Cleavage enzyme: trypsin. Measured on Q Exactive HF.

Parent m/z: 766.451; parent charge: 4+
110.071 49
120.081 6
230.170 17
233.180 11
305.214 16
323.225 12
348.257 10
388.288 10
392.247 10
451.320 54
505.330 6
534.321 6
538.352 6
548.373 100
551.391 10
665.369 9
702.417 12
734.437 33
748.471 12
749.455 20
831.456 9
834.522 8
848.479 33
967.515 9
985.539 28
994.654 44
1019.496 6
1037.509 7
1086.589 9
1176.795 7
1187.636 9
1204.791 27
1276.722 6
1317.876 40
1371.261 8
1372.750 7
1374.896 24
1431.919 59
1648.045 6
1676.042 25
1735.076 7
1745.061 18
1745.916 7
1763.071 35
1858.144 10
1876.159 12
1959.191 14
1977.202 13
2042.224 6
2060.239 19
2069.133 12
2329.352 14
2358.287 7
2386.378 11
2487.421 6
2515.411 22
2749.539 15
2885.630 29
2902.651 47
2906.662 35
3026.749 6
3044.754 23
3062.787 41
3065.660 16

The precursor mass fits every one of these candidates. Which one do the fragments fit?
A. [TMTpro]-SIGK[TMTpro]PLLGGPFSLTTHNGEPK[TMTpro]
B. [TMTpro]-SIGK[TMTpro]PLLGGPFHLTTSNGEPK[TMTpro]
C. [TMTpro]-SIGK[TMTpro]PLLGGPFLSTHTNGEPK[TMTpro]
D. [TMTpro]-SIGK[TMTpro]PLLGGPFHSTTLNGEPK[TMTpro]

The answer is A. Matched b and y ions stand at 23 for A, 17 for B, 21 for C and 17 for D.

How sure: 99%
Annotated peaks: 451.320 y1 | 548.373 y2 | 734.437 y4 | 848.479 y5 | 985.539 y6 | 1086.589 y7 | 1187.636 y8 | 1745.916 y14 | 2069.133 y17 | 392.247 b1 | 505.330 b2 | 994.654 b4 | 1204.791 b6 | 1317.876 b7 | 1374.896 b8 | 1431.919 b9 | 1676.042 b11 | 1763.071 b12 | 1876.159 b13 | 1977.202 b14 | 2329.352 b17 | 2386.378 b18 | 2515.411 b19 | 831.456 y5-NH3 | 1745.061 b12-H2O | 1858.144 b13-H2O | 1959.191 b14-H2O | 2060.239 b15-H2O | 1176.795 a6 | 1648.045 a11 | 1735.076 a12 | 2487.421 a19 | 3062.787 parent | 110.071 imm(H) | 120.081 imm(F) | 305.214 tag ion